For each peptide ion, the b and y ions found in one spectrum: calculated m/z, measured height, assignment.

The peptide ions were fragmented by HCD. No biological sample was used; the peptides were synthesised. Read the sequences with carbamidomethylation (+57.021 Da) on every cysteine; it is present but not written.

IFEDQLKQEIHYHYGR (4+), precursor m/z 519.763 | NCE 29
175.1190 3 y1
261.1598 6 b2
266.6350 1 y4(2+)
348.1666 3 y5(2+)
395.2037 4 y3
416.6961 5 y6(2+)
473.2381 7 y7(2+)
524.6074 3 y12(3+)
532.2626 10 y4
537.7594 1 y8(2+)
561.2826 2 b13(3+)
562.9498 14 y13(3+)
601.7887 6 y9(2+)
605.9639 45 y14(3+)
654.9868 100 y15(3+)
665.8362 12 y10(2+)
695.3260 11 y5
722.3782 15 y11(2+)
786.4075 2 y12(2+)
832.3849 4 y6
843.9210 8 y13(2+)
908.4423 1 y14(2+)
1131.5681 1 b9

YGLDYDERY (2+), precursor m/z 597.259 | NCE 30
182.0812 2 y1
221.0921 53 b2
334.1761 8 b3
338.1823 8 y2
449.2031 16 b4
467.2249 45 y3
487.2167 3 y7(2+)
506.7222 2 b8(2+)
582.2518 31 y4
745.3151 57 y5
860.3421 100 y6
973.4261 35 y7
1012.4371 3 b8
1030.4476 72 y8

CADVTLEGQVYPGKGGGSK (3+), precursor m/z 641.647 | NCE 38
147.1128 5 y1
232.0750 20 b2
234.1448 2 y2
291.1663 1 y3
344.1928 14 y8(2+)
347.1020 44 b3
348.1878 3 y4
405.2092 22 y5
425.7245 3 y9(2+)
446.1704 5 b4
533.3042 10 y6
547.2181 5 b5
567.7988 1 y12(2+)
590.3256 15 y7
632.3200 3 y13(2+)
660.3021 3 b6
687.3784 100 y8
789.3447 4 b7
850.4418 30 y9
949.5101 11 y10
1134.5902 7 y12
1263.6328 3 y13

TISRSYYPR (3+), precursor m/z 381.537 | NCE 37
175.1190 59 y1
215.1390 5 b2
272.1717 42 y2
421.2194 7 y6(2+)
435.2350 22 y3
458.2722 2 b4
464.7354 100 y7(2+)
521.2775 26 y8(2+)
545.3042 2 b5
598.2984 25 y4
685.3304 69 y5
708.3675 2 b6

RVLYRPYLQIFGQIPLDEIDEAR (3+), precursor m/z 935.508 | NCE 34
175.1190 37 y1
246.1561 56 y2
344.7163 11 b5(2+)
369.2609 5 b3
375.1987 65 y3
474.7743 3 b7(2+)
490.2256 5 y4
529.2617 10 y9(2+)
531.3163 3 b8(2+)
532.3242 4 b4
595.3456 13 b9(2+)
603.3097 15 y5
651.8877 10 b10(2+)
688.4253 3 b5
725.4219 9 b11(2+)
732.3522 50 y6
753.9326 18 b12(2+)
817.9619 57 b13(2+)
847.3792 16 y7
874.5040 30 b14(2+)
960.4633 10 y8
979.5724 5 b16(2+)
1037.0858 55 b17(2+)
1057.5160 100 y9
1101.6072 13 b18(2+)
1170.6001 9 y10
1215.6626 28 b20(2+)
1218.6316 3 y20(2+)
1275.1736 4 y21(2+)
1280.1840 9 b21(2+)
1298.6587 4 y11
1315.7025 3 b22(2+)
1324.7078 9 y22(2+)
1355.6802 17 y12
1502.7485 10 y13
1506.8580 2 b12
1615.8326 3 y14

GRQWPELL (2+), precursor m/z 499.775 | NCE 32
132.1019 22 y1
214.1299 4 b2
245.1860 20 y2
264.6375 3 b4(2+)
313.1639 13 b5(2+)
342.1884 7 b3
377.6852 7 b6(2+)
434.2272 3 b7(2+)
471.2813 5 y4
528.2678 33 b4
625.3205 2 b5
754.3631 100 b6
867.4471 20 b7

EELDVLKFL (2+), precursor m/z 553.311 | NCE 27
132.1019 21 y1
259.0925 70 b2
279.1703 50 y2
372.1765 7 b3
407.2653 82 y3
424.2680 24 y7(2+)
487.2035 10 b4
520.3494 92 y4
586.2719 13 b5
619.4178 44 y5
734.4447 100 y6
827.4509 6 b7
847.5287 65 y7
974.5193 14 b8

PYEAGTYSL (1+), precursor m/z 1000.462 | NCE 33
219.1339 5 y2
261.1234 66 b2
382.1973 5 y3
390.1660 100 b3
461.2031 45 b4
518.2245 14 b5
611.3035 4 y6
619.2722 17 b6
740.3461 2 y7
782.3356 6 b7
869.3676 5 b8

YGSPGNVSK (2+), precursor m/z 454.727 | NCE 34
147.1128 15 y1
221.0921 82 b2
234.1448 25 y2
301.1689 58 y6(2+)
308.1241 12 b3
333.2133 8 y3
344.6848 9 y7(2+)
447.2562 12 y4
504.2776 30 y5
601.3304 100 y6
688.3624 24 y7
745.3839 52 y8

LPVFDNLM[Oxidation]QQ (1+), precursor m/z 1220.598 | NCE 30
147.0764 11 y1
211.1441 19 b2
275.1350 18 y2
310.2125 13 b3
422.1704 41 y3
457.2809 13 b4
535.2545 13 y4
572.3079 47 b5
686.3508 100 b6
799.4349 52 b7
946.4703 18 b8
1074.5288 17 b9
1107.5139 14 y9

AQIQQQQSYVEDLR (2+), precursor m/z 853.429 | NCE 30
175.1190 9 y1
200.1030 100 b2
288.2030 52 y2
313.1870 26 b3
403.2299 14 y3
441.2456 11 b4
532.2725 26 y4
569.3042 10 b5
631.3409 22 y5
633.3097 3 y10(2+)
697.3628 10 b6
753.8810 5 y12(2+)
794.4043 20 y6
825.4213 3 b7
881.4363 45 y7
912.4534 2 b8
1009.4949 39 y8
1137.5535 42 y9
1265.6121 42 y10
1393.6707 24 y11
1506.7546 12 y12

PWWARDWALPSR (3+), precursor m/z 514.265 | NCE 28
175.1190 2 y1
180.1055 2 y3(2+)
284.1393 17 b2
359.2037 11 y3
406.6956 3 b6(2+)
472.2878 4 y4
499.7352 2 b7(2+)
500.7698 2 y8(2+)
535.2538 4 b8(2+)
536.2883 13 y9(2+)
543.3250 3 y5
591.7958 1 b9(2+)
629.3280 100 y10(2+)
722.3677 57 y11(2+)
729.4042 3 y6
1069.5002 2 b8